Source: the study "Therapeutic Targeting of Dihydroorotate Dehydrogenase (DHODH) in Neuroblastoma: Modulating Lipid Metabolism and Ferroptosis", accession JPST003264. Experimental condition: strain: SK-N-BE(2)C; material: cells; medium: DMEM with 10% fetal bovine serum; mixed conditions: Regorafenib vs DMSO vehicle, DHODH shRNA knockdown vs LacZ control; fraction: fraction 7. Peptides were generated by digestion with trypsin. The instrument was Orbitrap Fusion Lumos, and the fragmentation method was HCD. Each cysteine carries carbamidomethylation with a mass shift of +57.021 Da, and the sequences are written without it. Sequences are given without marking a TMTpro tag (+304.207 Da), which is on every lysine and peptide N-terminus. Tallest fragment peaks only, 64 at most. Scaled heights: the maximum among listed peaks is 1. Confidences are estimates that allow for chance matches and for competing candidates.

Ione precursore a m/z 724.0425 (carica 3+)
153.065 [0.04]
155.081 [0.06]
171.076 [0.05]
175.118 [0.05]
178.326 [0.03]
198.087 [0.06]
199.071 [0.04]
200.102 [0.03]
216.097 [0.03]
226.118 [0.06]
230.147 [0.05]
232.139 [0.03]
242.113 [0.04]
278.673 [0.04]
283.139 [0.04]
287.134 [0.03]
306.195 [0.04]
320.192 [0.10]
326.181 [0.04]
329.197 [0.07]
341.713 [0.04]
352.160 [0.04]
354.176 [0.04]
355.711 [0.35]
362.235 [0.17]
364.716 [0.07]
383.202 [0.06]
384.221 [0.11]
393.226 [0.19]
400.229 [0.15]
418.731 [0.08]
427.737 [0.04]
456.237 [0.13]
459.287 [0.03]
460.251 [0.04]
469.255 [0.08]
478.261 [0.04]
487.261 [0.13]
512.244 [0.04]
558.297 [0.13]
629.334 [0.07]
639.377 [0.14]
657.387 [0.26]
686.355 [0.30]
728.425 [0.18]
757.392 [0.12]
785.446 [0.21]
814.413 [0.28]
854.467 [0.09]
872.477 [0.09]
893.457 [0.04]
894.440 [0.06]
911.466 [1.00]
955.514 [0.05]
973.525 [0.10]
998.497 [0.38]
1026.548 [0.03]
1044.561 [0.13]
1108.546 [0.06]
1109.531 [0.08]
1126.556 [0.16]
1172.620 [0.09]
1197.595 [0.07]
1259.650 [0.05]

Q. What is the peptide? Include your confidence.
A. GPPTAGSTAQSPGAGAASPAGR
Match confidence: 99%
Alternatives: none found

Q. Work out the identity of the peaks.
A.
| m/z | ion |
|---|---|
| 911.466 | y11 |
| 998.497 | y12 |
| 686.355 | y8 |
| 814.413 | y10 |
| 657.387 | b4 |
| 785.446 | b6 |
| 728.425 | b5 |
| 362.235 | b1 |
| 1126.556 | y13 |
| 400.229 | y4 |
| 639.377 | b4-H2O |
| 487.261 | y5 |
| 456.237 | y11²⁺ |
| 558.297 | y6 |
| 1044.561 | b9 |
| 757.392 | y9 |
| 973.525 | b8 |
| 854.467 | b7-H2O |
| 872.477 | b7 |
| 1172.620 | b10 |
| 469.255 | y5-H2O |
| 1109.531 | y13-NH3 |
| 1197.595 | y14 |
| 629.334 | y7 |
| 226.118 | internal PGA |
| 1108.546 | y13-H2O |
| 155.081 | internal PG |
| 383.202 | y4-NH3 |
| 894.440 | y11-NH3 |
| 198.087 | internal QS-H2O |
| 955.514 | b8-H2O |
| 1259.650 | b11 |
| 175.118 | y1 |
| 893.457 | y11-H2O |
| 283.139 | internal PGAG |
| 354.176 | internal PGAGA |
| 242.113 | internal SPG |
| 216.097 | internal QS |
| 1026.548 | b9-H2O |
| 287.134 | internal AQS |
| 459.287 | b2 |
| 200.102 | internal AQ |
| 232.139 | y2 |

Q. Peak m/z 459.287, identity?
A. Identity of m/z 459.287: b2 - the first 2 residues (GP), charge 1+.

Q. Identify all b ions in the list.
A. b1, b2, b4, b5, b6, b7, b8, b9, b10 and b11.